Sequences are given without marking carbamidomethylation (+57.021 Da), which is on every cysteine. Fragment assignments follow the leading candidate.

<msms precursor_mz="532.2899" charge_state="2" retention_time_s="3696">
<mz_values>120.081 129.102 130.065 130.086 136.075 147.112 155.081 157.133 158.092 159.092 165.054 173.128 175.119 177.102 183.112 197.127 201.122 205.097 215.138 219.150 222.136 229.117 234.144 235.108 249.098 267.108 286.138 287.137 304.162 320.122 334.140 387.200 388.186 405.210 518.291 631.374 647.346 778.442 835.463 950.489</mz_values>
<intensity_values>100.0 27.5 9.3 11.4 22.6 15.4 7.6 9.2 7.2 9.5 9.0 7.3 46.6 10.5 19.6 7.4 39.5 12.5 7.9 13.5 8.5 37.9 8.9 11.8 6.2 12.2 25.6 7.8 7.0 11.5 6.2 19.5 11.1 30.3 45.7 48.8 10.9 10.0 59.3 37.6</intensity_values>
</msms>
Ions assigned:
y1 175.119
y2 304.162
y3 405.210
y4 518.291
y5 631.374
y6 778.442
y7 835.463
y8 950.489
b2 229.117
b3 286.138
y1-NH3 158.092
y2-NH3 287.137
y3-H2O 387.200
a2 201.122
GF-CO internal 177.102
LT-H2O internal 197.127
GF internal 205.097
LT internal 215.138
DGF internal 320.122
immonium F 120.081
ID: LDGFILTER (high, 99%)
Calculated monoisotopic mass: 1062.5710 Da; Bond coverage: 8 of 8; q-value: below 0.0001; Protein match: Serine/threonine-protein kinase ULK3 (Ulk3, Q3U3Q1); Location: 11-19; Organism: Mus musculus; Precursor neutral mass: 1062.565 Da; Residues whose order the peaks leave open: none

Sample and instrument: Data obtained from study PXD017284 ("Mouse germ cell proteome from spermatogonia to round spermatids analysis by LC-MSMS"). The sample originates from Mus musculus. The sample: material: male germ cells; fraction: fraction 1. The sample was digested using trypsin. How were the spectra acquired? On Q Exactive HF, using HCD.